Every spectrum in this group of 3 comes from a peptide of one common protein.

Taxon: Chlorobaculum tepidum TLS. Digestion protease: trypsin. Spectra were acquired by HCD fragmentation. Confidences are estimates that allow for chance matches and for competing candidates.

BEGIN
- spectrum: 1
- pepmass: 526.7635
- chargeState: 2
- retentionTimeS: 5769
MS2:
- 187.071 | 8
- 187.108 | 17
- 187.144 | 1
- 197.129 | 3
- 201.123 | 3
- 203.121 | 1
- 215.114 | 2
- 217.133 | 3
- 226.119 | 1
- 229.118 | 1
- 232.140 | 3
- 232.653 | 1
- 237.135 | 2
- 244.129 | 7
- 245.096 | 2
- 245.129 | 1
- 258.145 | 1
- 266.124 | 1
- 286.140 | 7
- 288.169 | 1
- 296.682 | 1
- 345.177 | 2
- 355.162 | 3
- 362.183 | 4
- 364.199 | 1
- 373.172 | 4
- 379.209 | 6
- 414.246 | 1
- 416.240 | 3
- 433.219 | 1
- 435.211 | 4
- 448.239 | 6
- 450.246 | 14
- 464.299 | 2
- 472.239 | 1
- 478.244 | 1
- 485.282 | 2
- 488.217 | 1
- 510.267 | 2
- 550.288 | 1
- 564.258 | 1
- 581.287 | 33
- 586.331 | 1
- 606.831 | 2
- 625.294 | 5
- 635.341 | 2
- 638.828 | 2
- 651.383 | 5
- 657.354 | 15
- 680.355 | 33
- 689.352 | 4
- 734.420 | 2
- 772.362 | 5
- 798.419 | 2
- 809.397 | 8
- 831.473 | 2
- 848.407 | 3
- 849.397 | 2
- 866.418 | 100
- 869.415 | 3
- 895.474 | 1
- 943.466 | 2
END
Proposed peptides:
  SVGEVMAFGR - 0.99
Assigned peaks: 187.071 = int(GE), 187.108 = b2, 201.123 = int(EV-28), 215.114 = y2-17, 226.119 = b3-18, 229.118 = int(EV), 232.140 = y2, 244.129 = b3, 286.140 = int(VGE), 345.177 = a4, 355.162 = b4-18, 362.183 = y3-17, 373.172 = b4, 379.209 = y3, 433.219 = y4-17, 450.246 = y4, 472.239 = b5, 564.258 = y5-17, 581.287 = y5, 680.355 = y6, 809.397 = y7, 848.407 = y8-18, 849.397 = y8-17, 866.418 = y8

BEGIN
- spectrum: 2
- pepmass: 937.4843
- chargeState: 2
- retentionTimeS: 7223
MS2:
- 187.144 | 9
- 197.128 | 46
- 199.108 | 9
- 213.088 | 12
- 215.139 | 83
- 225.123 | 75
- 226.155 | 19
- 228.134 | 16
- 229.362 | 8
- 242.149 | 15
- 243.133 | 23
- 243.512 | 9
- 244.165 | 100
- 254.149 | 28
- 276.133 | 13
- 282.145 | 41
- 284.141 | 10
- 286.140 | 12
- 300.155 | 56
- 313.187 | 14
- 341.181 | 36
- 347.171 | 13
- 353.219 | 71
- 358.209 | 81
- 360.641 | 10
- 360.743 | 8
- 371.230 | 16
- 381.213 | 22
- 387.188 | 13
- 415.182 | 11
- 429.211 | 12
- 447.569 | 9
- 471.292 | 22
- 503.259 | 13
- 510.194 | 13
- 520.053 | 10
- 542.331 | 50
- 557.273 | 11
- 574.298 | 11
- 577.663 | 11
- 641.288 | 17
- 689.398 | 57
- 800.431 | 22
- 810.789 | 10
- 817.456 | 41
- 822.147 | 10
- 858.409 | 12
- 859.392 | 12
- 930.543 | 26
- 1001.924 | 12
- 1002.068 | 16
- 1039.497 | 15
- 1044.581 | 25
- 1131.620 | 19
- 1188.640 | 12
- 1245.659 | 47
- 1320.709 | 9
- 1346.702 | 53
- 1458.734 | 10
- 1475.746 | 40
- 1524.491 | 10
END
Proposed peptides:
  EIGVETGGSNIQFAINPK - 0.99
Assigned peaks: 215.139 = a2, 225.123 = b2-18, 226.155 = y2-18, 228.134 = int(NI), 242.149 = int(IQ), 243.133 = b2, 244.165 = y2, 276.133 = int(QF), 282.145 = b3-18, 286.140 = int(GVE), 300.155 = b3, 341.181 = y3-17, 347.171 = int(QFA), 358.209 = y3, 381.213 = b4-18, 387.188 = int(GVET), 471.292 = y4, 503.259 = int(NIQF), 542.331 = y5, 689.398 = y6, 800.431 = y7-17, 817.456 = y7, 930.543 = y8, 1039.497 = b11-18, 1044.581 = y9, 1131.620 = y10, 1188.640 = y11, 1245.659 = y12, 1346.702 = y13, 1458.734 = y14-17, 1475.746 = y14

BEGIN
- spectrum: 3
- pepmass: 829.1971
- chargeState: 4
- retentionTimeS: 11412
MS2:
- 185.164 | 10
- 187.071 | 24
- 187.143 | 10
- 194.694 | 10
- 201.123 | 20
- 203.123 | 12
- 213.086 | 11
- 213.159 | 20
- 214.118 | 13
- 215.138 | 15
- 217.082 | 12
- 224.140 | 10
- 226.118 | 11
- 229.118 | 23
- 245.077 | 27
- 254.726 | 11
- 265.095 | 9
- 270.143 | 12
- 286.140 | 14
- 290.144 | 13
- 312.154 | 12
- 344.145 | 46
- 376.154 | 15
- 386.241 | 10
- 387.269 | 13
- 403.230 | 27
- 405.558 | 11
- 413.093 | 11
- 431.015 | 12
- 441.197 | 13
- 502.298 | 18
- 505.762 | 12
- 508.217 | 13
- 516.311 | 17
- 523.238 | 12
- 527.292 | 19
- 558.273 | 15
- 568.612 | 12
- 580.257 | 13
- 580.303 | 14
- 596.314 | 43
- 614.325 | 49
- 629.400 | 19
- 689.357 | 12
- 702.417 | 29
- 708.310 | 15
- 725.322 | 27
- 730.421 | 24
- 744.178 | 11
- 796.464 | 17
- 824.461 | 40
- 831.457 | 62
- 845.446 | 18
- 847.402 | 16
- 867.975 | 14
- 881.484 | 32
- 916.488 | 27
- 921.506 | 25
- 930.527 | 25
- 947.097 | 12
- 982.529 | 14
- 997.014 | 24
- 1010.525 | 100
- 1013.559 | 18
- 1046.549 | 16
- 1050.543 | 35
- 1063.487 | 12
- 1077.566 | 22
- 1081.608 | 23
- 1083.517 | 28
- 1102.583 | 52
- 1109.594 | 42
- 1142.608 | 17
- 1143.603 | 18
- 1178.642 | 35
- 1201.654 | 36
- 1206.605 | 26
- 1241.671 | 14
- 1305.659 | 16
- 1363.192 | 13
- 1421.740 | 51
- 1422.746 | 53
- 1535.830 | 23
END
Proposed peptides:
  RGLAESPIGEVLVEESLIGWKEYELEVIR - 0.99
Assigned peaks: 286.140 = int(GEV), 387.269 = y3, 505.762 = b10^2, 516.311 = y4, 527.292 = b5, 596.314 = b6-18, 614.325 = b6, 629.400 = y5, 796.464 = a8, 824.461 = b8, 867.975 = y14^2, 881.484 = b9, 921.506 = y7, 982.529 = a10, 997.014 = y16^2, 1010.525 = b10, 1046.549 = y17^2, 1050.543 = y8, 1109.594 = b11, 1178.642 = y9, 1421.740 = y11, 1422.746 = y11 13C
Likely also present: QGSAFYAPATSVVEM[Oxidation]VESIVLDR/3 at m/z 829.08, with 290.144 = y2, 403.230 = y3, 502.298 = y4, 702.417 = y6, 725.322 = b7, 831.457 = y7, 930.527 = y8, 1077.566 = y9, 1206.605 = y10

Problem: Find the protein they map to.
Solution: Carbamoyl-phosphate synthase, medium subunit (carB1, Q8KBW0).

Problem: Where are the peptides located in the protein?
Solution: RGLAESPIGEVLVEESLIGWKEYELEVIR (194-222), EIGVETGGSNIQFAINPK (274-291), SVGEVMAFGR (379-388).

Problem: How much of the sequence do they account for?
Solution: The coverage comes to 57 of 494 residues, or 12%.